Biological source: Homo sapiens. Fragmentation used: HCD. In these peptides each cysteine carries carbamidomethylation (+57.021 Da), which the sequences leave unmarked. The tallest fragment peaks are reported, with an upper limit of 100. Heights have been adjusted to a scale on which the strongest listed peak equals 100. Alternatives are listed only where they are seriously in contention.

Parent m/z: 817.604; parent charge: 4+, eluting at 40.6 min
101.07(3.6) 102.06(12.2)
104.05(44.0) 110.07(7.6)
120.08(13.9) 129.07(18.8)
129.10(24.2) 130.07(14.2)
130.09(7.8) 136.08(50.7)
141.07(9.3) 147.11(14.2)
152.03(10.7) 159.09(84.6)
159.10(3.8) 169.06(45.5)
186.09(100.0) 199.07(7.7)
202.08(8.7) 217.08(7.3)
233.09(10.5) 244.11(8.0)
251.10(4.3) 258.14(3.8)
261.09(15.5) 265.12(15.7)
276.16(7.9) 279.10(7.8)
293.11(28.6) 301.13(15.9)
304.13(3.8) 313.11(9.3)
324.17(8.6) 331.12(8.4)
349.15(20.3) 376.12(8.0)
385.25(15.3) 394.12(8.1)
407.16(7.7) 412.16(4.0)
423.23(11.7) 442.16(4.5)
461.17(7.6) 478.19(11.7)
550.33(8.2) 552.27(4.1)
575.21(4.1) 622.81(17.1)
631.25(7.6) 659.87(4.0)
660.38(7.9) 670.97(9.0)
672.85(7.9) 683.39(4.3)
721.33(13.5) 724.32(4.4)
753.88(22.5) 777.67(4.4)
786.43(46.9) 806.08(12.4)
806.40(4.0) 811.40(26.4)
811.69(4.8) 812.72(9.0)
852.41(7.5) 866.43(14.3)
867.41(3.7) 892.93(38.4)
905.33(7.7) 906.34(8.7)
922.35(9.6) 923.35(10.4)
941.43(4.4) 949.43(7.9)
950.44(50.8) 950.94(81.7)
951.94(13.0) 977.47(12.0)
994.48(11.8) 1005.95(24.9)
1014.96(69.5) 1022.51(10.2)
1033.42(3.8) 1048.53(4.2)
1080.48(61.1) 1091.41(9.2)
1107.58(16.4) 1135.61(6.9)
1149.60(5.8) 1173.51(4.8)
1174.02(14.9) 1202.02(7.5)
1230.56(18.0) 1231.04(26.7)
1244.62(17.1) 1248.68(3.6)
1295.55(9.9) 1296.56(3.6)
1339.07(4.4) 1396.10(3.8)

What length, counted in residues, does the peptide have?
It contains 27 residues.

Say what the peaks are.
* 147.11 = y1
* 276.16 = y2
* 423.23 = y3
* 552.27 = y4
* 866.43 = y7
* 994.48 = y8
* 1107.58 = y9
* 1244.62 = y10
* 622.81 = y10(2+)
* 753.88 = y12(2+)
* 811.40 = y13(2+)
* 892.93 = y14(2+)
* 950.44 = y15(2+)
* 1014.96 = y16(2+)
* 1080.48 = y17(2+)
* 1173.51 = y18(2+)
* 1202.02 = y19(2+)
* 1230.56 = y20(2+)
* 186.09 = b2
* 349.15 = b3
* 478.19 = b4
* 922.35 = b9
* 129.10 = y1-H2O
* 130.09 = y1-NH3
* 258.14 = y2-H2O
* 977.47 = y8-NH3
* 941.43 = y15-H2O(2+)
* 1005.95 = y16-H2O(2+)
* 169.06 = b2-NH3
* 461.17 = b4-NH3
* 575.21 = b5-NH3
* 905.33 = b9-NH3
* 1091.41 = b10-NH3
* 199.07 = int(SE-H2O)
* 202.08 = int(NS)
* 217.08 = int(SE)
* 233.09 = int(ME-CO)
* 244.11 = int(GW)
* 251.10 = int(DY-CO)
* 261.09 = int(ME)
* 265.12 = int(YE-CO)
* 279.10 = int(DY)
* 293.11 = int(YE)
* 301.13 = int(GGW)
* 313.11 = int(ENS-H2O)
* 331.12 = int(ENS)
* 376.12 = int(MED)
* 394.12 = int(DYD)
* 407.16 = int(YEN)
* 442.16 = int(YDY)
* 101.07 = immonium Q
* 102.06 = immonium E
* 104.05 = immonium M
* 110.07 = immonium H
* 120.08 = immonium F
* 136.08 = immonium Y
* 159.09 = immonium W
* 906.34 = b9-NH3 13C
* 923.35 = b9 13C
* 950.94 = y15(2+) 13C

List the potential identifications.
GQYENSEGGWMEDYDYVHLQGKEEFEK (confidence 99%)

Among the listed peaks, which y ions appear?
y1, y2, y3, y4, y7, y8, y9, y10, y12, y13, y14, y15, y16, y17, y18, y19 and y20.